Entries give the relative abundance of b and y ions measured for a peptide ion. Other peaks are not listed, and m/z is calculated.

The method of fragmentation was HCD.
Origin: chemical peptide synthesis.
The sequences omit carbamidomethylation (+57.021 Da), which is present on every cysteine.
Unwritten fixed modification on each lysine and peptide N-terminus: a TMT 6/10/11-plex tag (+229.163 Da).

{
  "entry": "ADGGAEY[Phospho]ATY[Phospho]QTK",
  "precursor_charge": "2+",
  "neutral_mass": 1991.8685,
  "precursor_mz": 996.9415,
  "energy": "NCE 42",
  "data": [[301.207,390,"b1"],[376.276,569,"y1"],[416.234,999,"b2"],[473.256,160,"b3"],[477.323,420,"y2"],[530.277,270,"b4"],[601.314,250,"b5"],[605.382,210,"y3"],[730.357,519,"b6"],[848.412,90,"y4"],[949.459,110,"y5"],[973.387,110,"b7"],[1020.496,120,"y6"],[1044.424,90,"b8"]]
}

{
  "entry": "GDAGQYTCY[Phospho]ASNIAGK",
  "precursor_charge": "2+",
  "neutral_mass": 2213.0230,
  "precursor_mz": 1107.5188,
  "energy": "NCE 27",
  "data": [[287.192,90,"b1"],[376.276,400,"y1"],[402.219,999,"b2"],[433.297,779,"y2"],[473.256,250,"b3"],[504.334,739,"y3"],[530.277,150,"b4"],[617.418,180,"y4"],[658.336,420,"b5"],[731.461,160,"y5"],[818.493,180,"y6"],[821.399,260,"b6"],[889.530,160,"y7"],[922.447,120,"b7"],[1082.477,90,"b8"],[1132.560,80,"y8"],[1325.507,60,"b9"],[1393.638,170,"y10"],[1396.544,70,"b10"],[1556.702,90,"y11"],[1597.619,90,"b12"],[1710.703,110,"b13"],[1781.740,90,"b14"],[1812.819,90,"y14"]]
}

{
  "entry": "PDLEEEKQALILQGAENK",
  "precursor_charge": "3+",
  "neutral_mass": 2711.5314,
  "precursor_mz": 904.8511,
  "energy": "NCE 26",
  "data": [[442.250,250,"b2"],[490.319,250,"y2"],[747.420,500,"y5"],[749.911,250,"b9²⁺"],[806.453,749,"b10²⁺"],[862.995,999,"b11²⁺"],[875.478,500,"y6"],[919.537,749,"b12²⁺"],[983.567,500,"b13²⁺"],[988.562,250,"y7"],[1136.152,250,"y16²⁺"]]
}

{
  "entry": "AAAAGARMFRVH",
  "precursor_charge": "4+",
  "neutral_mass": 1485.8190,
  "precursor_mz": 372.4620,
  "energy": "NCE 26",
  "data": [[156.077,70,"y1"],[255.145,10,"y2"],[301.207,270,"b1"],[325.176,40,"y8³⁺"],[348.855,190,"y9³⁺"],[372.244,919,"b2"],[372.535,20,"y10³⁺"],[396.214,10,"y11³⁺"],[411.246,10,"y3"],[411.568,100,"b10³⁺"],[443.282,619,"b3"],[458.750,60,"y7²⁺"],[487.261,999,"y8²⁺"],[522.780,859,"y9²⁺"],[558.298,160,"y10²⁺"],[593.817,30,"y11²⁺"],[689.355,10,"y5"]]
}

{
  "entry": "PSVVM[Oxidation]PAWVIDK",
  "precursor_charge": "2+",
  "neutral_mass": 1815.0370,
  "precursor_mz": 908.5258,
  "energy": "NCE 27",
  "data": [[376.276,999,"y1"],[414.255,130,"b2"],[491.303,170,"y2"],[513.323,390,"b3"],[604.387,140,"y3"],[612.392,430,"b4"],[703.455,110,"y4"],[759.427,480,"b5"],[889.534,70,"y5"],[927.517,60,"b7"],[1057.624,420,"y7"],[1113.596,40,"b8"],[1204.660,110,"y8"],[1212.665,60,"b9"],[1303.728,100,"y9"],[1325.749,60,"b10"],[1440.776,200,"b11"]]
}

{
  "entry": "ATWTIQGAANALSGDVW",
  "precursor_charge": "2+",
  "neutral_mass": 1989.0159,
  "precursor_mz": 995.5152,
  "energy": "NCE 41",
  "data": [[205.097,200,"y1"],[301.207,190,"b1"],[304.166,50,"y2"],[402.255,330,"b2"],[588.334,360,"b3"],[689.382,999,"b4"],[802.466,579,"b5"],[930.525,320,"b6"],[987.546,280,"b7"],[1058.583,170,"b8"],[1129.620,90,"b9"],[1243.663,60,"b10"]]
}

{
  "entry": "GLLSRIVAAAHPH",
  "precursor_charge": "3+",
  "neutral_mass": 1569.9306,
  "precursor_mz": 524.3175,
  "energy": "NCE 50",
  "data": [[156.077,999,"y1"],[253.130,140,"y2"],[287.192,50,"b1"],[378.750,90,"b5²⁺"],[400.276,100,"b2"],[435.292,20,"b6²⁺"],[484.826,80,"b7²⁺"],[513.360,120,"b3"],[520.345,100,"b8²⁺"],[555.863,90,"b9²⁺"],[591.382,20,"b10²⁺"],[600.392,40,"b4"],[756.493,20,"b5"],[968.645,10,"b7"],[1039.682,20,"b8"],[1110.720,10,"b9"]]
}

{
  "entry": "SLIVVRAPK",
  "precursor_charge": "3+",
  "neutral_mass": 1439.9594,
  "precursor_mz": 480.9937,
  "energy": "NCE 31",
  "data": [[237.168,210,"y2²⁺"],[272.686,40,"y3²⁺"],[317.202,70,"b1"],[350.737,40,"y4²⁺"],[376.276,150,"y1"],[400.271,30,"y5²⁺"],[430.286,100,"b2"],[449.308,509,"b6²⁺"],[449.805,240,"y6²⁺"],[473.328,390,"y2"],[484.826,70,"b7²⁺"],[506.347,50,"y7²⁺"],[533.353,20,"b8²⁺"],[543.370,210,"b3"],[544.366,260,"y3"],[562.889,60,"y8²⁺"],[642.439,999,"b4"],[741.507,60,"b5"]]
}

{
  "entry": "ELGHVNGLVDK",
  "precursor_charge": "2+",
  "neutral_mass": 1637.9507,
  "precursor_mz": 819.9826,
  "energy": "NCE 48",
  "data": [[359.213,999,"b1"],[376.276,659,"y1"],[440.248,20,"b6²⁺"],[472.297,380,"b2"],[491.303,180,"y2"],[529.318,749,"b3"],[590.371,110,"y3"],[666.377,430,"b4"],[703.455,30,"y4"],[760.477,60,"y5"],[765.446,90,"b5"],[874.520,90,"y6"],[879.489,70,"b6"],[936.510,70,"b7"],[1049.594,20,"b8"]]
}

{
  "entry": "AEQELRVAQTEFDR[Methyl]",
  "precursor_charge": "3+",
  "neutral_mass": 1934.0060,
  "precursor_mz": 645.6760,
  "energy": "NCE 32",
  "data": [[189.135,569,"y1"],[301.207,40,"b1"],[304.162,30,"y2"],[430.250,90,"b2"],[451.230,100,"y3"],[478.772,130,"b6²⁺"],[528.306,20,"b7²⁺"],[558.308,60,"b3"],[563.825,20,"b8²⁺"],[580.273,30,"y4"],[624.838,999,"y10²⁺"],[627.854,60,"b9²⁺"],[678.378,50,"b10²⁺"],[681.320,80,"y5"],[687.351,460,"b4"],[689.360,20,"y11²⁺"],[742.899,190,"b11²⁺"],[753.389,90,"y12²⁺"],[800.435,20,"b5"],[809.379,40,"y6"],[816.433,40,"b12²⁺"],[817.910,30,"y13²⁺"],[873.947,509,"b13²⁺"],[880.416,80,"y7"],[979.484,50,"y8"]]
}

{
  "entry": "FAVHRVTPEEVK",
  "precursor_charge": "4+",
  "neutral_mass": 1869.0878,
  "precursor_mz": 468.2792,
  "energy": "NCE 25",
  "data": [[238.176,100,"y2²⁺"],[347.545,70,"b7³⁺"],[376.276,959,"y1"],[379.896,30,"b8³⁺"],[415.745,20,"y5²⁺"],[420.756,20,"b5²⁺"],[422.910,280,"b9³⁺"],[448.276,40,"b2"],[465.924,340,"b10³⁺"],[470.290,30,"b6²⁺"],[475.344,410,"y2"],[498.947,20,"b11³⁺"],[520.814,260,"b7²⁺"],[547.344,30,"b3"],[604.387,190,"y3"],[633.861,619,"b9²⁺"],[662.383,10,"y9²⁺"],[698.383,999,"b10²⁺"],[733.429,20,"y4"]]
}